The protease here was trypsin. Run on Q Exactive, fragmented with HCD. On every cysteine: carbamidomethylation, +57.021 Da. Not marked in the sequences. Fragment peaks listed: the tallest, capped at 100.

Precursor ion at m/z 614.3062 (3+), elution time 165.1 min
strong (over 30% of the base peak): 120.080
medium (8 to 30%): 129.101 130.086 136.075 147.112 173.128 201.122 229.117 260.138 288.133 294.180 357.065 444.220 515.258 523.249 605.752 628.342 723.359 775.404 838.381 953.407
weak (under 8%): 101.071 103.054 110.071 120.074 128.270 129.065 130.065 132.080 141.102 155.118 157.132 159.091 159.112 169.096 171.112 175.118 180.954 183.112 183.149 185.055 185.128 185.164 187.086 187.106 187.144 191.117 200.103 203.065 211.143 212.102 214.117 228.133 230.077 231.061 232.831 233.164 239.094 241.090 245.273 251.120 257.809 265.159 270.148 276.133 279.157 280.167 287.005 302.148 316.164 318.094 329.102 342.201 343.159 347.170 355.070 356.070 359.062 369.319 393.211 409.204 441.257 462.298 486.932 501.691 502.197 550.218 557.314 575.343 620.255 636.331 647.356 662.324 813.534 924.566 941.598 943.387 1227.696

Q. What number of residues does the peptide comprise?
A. 16 residues in total.

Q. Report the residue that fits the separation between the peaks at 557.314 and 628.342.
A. Delta = 71.028; match: alanine (A) (residue mass 71.037).

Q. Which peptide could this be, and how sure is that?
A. LPAFQAFIDDSINDFK
Match probability: 99%

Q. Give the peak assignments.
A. 147.112 -> y1, 294.180 -> y2, 409.204 -> y3, 523.249 -> y4, 636.331 -> y5, 723.359 -> y6, 838.381 -> y7, 953.407 -> y8, 211.143 -> b2, 557.314 -> b5, 628.342 -> b6, 775.404 -> b7, 129.101 -> y1-H2O, 130.086 -> y1-NH3, 183.149 -> a2, 316.164 -> int. PAF, 343.159 -> int. IND, 347.170 -> int. AFQ, 444.220 -> int. PAFQ, 515.258 -> int. PAFQA, 662.324 -> int. PAFQAF, 101.071 -> immonium Q, 120.080 -> immonium F

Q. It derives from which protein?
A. V-type proton ATPase subunit D (DASC09_036970, A0AAV5QNI3, Saccharomycopsis crataegensis), residues 110 to 125.

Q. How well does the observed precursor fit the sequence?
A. Computed m/z 614.3087, giving -4.1 ppm error.